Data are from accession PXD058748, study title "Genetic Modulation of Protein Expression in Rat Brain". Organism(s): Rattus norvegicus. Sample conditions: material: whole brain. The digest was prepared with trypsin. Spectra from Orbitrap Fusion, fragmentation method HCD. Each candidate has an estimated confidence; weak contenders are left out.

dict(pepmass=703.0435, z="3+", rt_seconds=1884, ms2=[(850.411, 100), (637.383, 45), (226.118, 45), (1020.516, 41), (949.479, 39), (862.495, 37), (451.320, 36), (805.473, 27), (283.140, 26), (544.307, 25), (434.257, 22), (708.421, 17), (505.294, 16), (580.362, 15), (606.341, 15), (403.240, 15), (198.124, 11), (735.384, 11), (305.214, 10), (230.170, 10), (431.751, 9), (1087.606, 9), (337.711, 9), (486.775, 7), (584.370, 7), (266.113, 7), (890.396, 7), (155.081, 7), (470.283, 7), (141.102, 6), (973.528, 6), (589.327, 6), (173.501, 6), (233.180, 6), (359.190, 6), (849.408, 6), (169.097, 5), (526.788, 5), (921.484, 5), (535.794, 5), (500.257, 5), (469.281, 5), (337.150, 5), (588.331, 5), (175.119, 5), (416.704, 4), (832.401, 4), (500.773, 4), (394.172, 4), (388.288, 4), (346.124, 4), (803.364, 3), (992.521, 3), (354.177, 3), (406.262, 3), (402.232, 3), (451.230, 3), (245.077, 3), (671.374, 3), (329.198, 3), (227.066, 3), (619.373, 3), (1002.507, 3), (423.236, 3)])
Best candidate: (tmtpro)-EATEDVAPQGPAGEK(tmtpro)
Probability: 0.99
Modifications: a TMTpro tag on the N-terminus and a TMTpro tag on K15 | Chemical formula: C78[13C]14H149N19[15N]4O32 | Precursor error: -0.2 ppm | Bonds covered: 13 of 14 | Protein: Amphiphysin (Amph, O08838) | Location: 557-571 | Protein's organism: Rattus norvegicus | Stretches of unproven order: P8-Q9
Identified fragments: internal-AP-CO (141.102); internal-GP (155.081); internal-AP (169.097); internal-PQ-CO (198.124); internal-PQ (226.118); internal-ED-H2O (227.066); internal-ED (245.077); internal-PQG (283.140); tag ion (305.214); internal-TED (346.124); internal-APQG (354.177); y5++ (403.240); a1 (406.262); y6-NH3++ (423.236); y6++ (431.751); b1 (434.257); internal-PQGPA (451.230); y1 (451.320); y7-H2O++ (486.775); b2 (505.294); y8-NH3++ (535.794); y8++ (544.307); y2 (580.362); b3-H2O (588.331); b3 (606.341); y3-H2O (619.373); y3 (637.383); y4 (708.421); b4 (735.384); y5 (805.473); b5-H2O (832.401); b5 (850.411); y6 (862.495); a6 (921.484); b6 (949.479); y7-NH3 (973.528); a7 (992.521); b7-H2O (1002.507); b7 (1020.516); y8 (1087.606)